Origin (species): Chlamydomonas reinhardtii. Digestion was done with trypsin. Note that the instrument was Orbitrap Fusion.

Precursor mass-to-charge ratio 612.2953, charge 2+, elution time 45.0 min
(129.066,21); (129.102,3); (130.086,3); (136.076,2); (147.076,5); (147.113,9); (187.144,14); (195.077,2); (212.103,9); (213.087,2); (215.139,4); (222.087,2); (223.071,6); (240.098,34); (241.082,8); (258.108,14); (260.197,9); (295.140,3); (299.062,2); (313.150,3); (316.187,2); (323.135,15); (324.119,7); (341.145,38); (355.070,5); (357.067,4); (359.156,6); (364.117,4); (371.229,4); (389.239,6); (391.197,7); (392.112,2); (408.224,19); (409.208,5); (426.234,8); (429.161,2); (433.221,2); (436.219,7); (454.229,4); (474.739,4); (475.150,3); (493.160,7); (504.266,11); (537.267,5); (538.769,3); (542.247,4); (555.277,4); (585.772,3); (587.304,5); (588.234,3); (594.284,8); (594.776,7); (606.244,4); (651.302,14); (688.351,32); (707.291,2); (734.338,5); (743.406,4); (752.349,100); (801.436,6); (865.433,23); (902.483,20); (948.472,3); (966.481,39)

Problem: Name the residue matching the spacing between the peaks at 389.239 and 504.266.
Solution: Gap 115.027: aspartate (D), residue mass 115.027.

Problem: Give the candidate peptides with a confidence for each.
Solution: EQTITM(+15.99)DELK 99%

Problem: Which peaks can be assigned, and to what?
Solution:
ion	m/z
y1 +K	147.113
y2 +L	260.197
y3 +E	389.239
y4 +D	504.266
y5 +M(+15.99)	651.302
y6 +T	752.349
y7 +I	865.433
y7 2+	433.221
y8 +T	966.481
b2 +EQ	258.108
b3 +T	359.156
y1-H2O	129.102
y1-NH3	130.086
y3-H2O	371.229
y5-CH4SO	587.304
y6-CH4SO	688.351
y6-H2O	734.338
y7-CH4SO	801.436
y8-CH4SO	902.483
y8-H2O	948.472
y8-H2O 2+	474.739
y9-H2O 2+	538.769
b2-H2O	240.098
b2-NH3	241.082
b3-H2O	341.145
b4-H2O	454.229
b5-H2O	555.277
int(TI-CO)	187.144
int(TI)	215.139
int(TIT)	316.187
int(TM(+15.99)D)	364.117
int(M(+15.99)DE)	392.112
int(TM(+15.99)DE)	493.160

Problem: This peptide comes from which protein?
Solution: Ferredoxin-thioredoxin reductase catalytic chain, chloroplastic (CHLRE_03g193950v5, A8IWK2), residues 129 to 138.

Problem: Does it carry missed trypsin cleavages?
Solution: Missed sites: 0.